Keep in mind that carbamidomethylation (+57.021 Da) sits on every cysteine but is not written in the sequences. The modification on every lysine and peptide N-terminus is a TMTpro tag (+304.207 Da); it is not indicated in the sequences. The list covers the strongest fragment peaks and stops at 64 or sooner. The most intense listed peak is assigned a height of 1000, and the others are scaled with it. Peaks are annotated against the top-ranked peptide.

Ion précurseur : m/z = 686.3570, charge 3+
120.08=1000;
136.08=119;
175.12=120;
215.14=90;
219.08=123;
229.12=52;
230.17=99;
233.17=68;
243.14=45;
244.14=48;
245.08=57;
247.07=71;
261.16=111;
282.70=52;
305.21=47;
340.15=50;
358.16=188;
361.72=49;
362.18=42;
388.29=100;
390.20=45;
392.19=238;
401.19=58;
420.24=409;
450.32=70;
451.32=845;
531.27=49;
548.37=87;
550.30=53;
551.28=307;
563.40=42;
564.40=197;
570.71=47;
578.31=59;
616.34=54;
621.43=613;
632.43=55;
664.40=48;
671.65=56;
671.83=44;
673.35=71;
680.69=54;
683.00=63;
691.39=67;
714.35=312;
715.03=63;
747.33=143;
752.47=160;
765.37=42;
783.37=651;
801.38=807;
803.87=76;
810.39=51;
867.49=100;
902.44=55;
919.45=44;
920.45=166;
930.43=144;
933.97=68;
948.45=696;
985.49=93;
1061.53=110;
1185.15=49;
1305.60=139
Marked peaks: y1 +K 451.32, y2 +L 564.40, y2^2 282.70, y3 +G 621.43, y4 +M 752.47, y5 +D 867.49, b1 +D 420.24, b2 +M 551.28, b3 +Y 714.35, b4 +S 801.38, b5 +F 948.45, b6 +L 1061.53, b8 +ED 1305.60, b4-H2O 783.37, b5-H2O 930.43, a5 920.45, int LE-CO 215.14, int DM-CO 219.08, int FL-CO 233.17, int LE 243.14, int ED 245.08, int DM 247.07, int FL 261.16, int LED-H2O 340.15, int LED 358.16, int FLE 390.20, immonium F 120.08, immonium Y 136.08, cleaved tag 305.21
Peptide call: DMYSFLEDMGLK (high)
PTMs: only the fixed ones
Precursor error: -0.7 ppm
Cleavages seen: 11 of 11
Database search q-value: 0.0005
Protein's organism: Homo sapiens
Measured neutral mass: 2056.049 Da
Residues whose order the peaks leave open: none

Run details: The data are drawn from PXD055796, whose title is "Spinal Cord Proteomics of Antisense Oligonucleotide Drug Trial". Sample: Homo sapiens. Sample conditions: run type: fraction series; material: spinal cord tissue; extract: high-pH reversed-phase peptide fraction; fraction: 06. Proteins were cut into peptides with trypsin. Spectra from Orbitrap Astral, fragmentation method HCD.